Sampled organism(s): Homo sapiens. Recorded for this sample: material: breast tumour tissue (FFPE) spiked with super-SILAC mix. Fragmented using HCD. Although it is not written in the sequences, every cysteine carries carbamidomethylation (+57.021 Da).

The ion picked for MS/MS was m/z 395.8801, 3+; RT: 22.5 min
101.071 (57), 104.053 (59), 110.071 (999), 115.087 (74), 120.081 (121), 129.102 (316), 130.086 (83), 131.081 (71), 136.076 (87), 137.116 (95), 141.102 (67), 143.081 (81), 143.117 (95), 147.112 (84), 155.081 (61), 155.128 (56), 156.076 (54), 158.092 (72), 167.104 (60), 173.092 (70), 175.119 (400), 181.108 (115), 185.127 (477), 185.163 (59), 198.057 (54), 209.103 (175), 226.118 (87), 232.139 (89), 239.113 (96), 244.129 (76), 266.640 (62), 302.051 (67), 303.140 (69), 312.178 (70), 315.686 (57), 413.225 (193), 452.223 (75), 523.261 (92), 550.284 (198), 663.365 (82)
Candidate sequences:
* HAATAALHTHR, probability 99%
Molecular formula: C50H80N20O14
Monoisotopic mass: 1184.6163 Da
Precursor mass error: +1.8 ppm
Share of listed intensity explained: 68%
Bonds covered: 7 of 10
Organism: Homo sapiens
Observed mass: 1184.618 Da
Order not shown by the fragments: H1-A2, A3-A5
Peak assignments: 110.071 is imm. H; 185.127 is AL internal; 175.119 is y1; 550.284 is y4; 413.225 is y3; 209.103 is b2; 181.108 is a2; 239.113 is HT internal; 523.261 is b6; 226.118 is AAT-H2O internal; 663.365 is y5; 143.081 is AA internal; 244.129 is AAT internal; 452.223 is b5; 115.087 is AA-CO internal; 158.092 is y1-NH3; 312.178 is y2; 173.092 is AT internal; 266.640 is y4-H2O++; 155.081 is AT-H2O internal